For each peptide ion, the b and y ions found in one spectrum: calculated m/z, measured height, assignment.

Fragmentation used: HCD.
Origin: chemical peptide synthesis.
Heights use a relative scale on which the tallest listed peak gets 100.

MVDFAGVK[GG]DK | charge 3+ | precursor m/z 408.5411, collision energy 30
147.113	18	y1
231.116	18	b2
262.140	34	y2
302.177	5	y4++
346.143	42	b3
366.206	4	y6++
493.212	12	b4
504.278	100	y3
564.249	2	b5
603.346	42	y4
621.270	5	b6
660.367	74	y5
731.405	46	y6
878.473	10	y7
993.500	9	y8

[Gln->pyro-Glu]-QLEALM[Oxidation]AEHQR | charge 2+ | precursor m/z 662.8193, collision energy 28
175.119	20	y1
225.123	19	b2
303.178	36	y2
354.166	76	b3
394.179	21	y6++
425.203	100	b4
440.236	46	y3
450.721	34	y7++
486.240	45	y8++
538.287	37	b5
550.761	18	y9++
569.279	29	y4
640.316	70	y5
685.323	14	b6
756.360	3	b7
787.352	46	y6
900.436	17	y7
971.473	7	y8
1022.461	5	b9
1150.520	3	b10

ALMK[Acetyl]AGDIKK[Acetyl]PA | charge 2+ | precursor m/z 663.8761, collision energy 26
185.128	15	b2
187.108	100	y2
316.169	6	b3
357.213	19	y3
485.308	13	y4
486.274	21	b4
506.295	14	y9++
557.312	16	b5
570.826	15	b10++
571.816	30	y10++
598.392	9	y5
614.333	1	b6
619.352	4	b11++
628.358	2	y11++
713.419	3	y6
729.360	7	b7
770.441	34	y7
841.478	44	y8
842.444	18	b8
970.539	5	b9
1011.583	18	y9
1140.645	69	b10
1142.624	9	y10

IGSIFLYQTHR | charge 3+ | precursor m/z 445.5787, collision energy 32
171.113	15	b2
175.119	20	y1
258.145	18	b3
312.178	11	y2
352.677	9	y5++
409.219	8	y6++
413.226	25	y3
482.754	15	y7++
518.297	3	b5
539.296	3	y8++
541.284	40	y4
582.812	2	y9++
611.322	5	y10++
704.347	100	y5
817.432	57	y6
964.500	54	y7

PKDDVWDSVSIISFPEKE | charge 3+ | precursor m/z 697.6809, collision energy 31
148.060	11	y1
226.155	4	b2
251.629	1	y4++
276.155	29	y2
325.163	1	y5++
341.182	1	b3
371.182	1	b6++
405.198	4	y3
425.221	3	y7++
428.695	4	b7++
456.209	4	b4
472.211	15	b8++
481.763	1	y8++
502.251	100	y4
521.746	4	b9++
555.277	10	b5
565.262	10	b10++
621.804	3	b11++
649.319	35	y5
678.346	2	b12++
721.862	2	b13++
736.351	60	y6
741.357	8	b6
795.396	1	b14++
849.435	54	y7
856.384	10	b7
943.416	19	b8
962.519	22	y8
1042.484	9	b9
1049.551	21	y9
1129.516	19	b10
1148.620	3	y10
1235.652	2	y11
1242.600	10	b11
1355.684	1	b12

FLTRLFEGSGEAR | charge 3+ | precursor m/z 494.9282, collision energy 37
175.119	27	y1
246.156	56	y2
261.160	10	b2
375.199	6	y3
432.220	21	y4
518.309	16	b4
519.252	10	y5
576.274	50	y6
611.812	100	y11++
631.393	8	b5
668.354	45	y12++
705.316	20	y7
778.461	7	b6
852.385	17	y8
907.504	6	b7
964.525	2	b8
965.469	16	y9

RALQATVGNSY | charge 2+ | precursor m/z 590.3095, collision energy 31
182.081	100	y1
228.146	3	b2
269.113	90	y2
270.666	2	b5++
321.190	13	b6++
341.230	14	b3
370.724	1	b7++
383.156	4	y3
399.235	7	b8++
440.178	3	y4
456.257	6	b9++
469.288	36	b4
499.773	51	b10++
539.246	7	y5
540.325	38	b5
641.373	69	b6
740.441	94	b7
797.463	56	b8
911.506	64	b9
998.538	24	b10

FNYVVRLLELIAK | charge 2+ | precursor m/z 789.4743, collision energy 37
147.113	45	y1
218.150	59	y2
262.119	30	b2
331.234	12	y3
425.182	14	b3
444.318	5	y4
567.819	4	b9++
779.420	10	b6
892.504	5	b7
1005.588	4	b8
1054.698	5	y9
1134.631	100	b9
1153.767	4	y10
1247.715	70	b10
1316.830	5	y11
1360.799	18	b11
1431.836	11	b12

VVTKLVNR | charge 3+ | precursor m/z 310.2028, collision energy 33
175.119	19	y1
199.144	2	b2
289.162	10	y2
315.208	7	y5++
365.732	3	y6++
388.230	40	y3
501.314	100	y4
629.409	25	y5
730.457	13	y6

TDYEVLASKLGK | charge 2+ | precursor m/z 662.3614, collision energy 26
147.113	7	y1
204.134	15	y2
217.082	24	b2
317.218	12	y3
380.145	23	b3
408.271	2	y8++
445.313	9	y4
472.792	1	y9++
509.188	46	b4
532.345	27	y5
554.324	77	y10++
603.382	69	y6
608.256	36	b5
611.838	13	y11++
716.466	100	y7
721.340	12	b6
792.377	7	b7
815.535	61	y8
879.409	4	b8
944.578	43	y9
1007.504	1	b9
1107.641	22	y10
1120.589	9	b10
1177.610	7	b11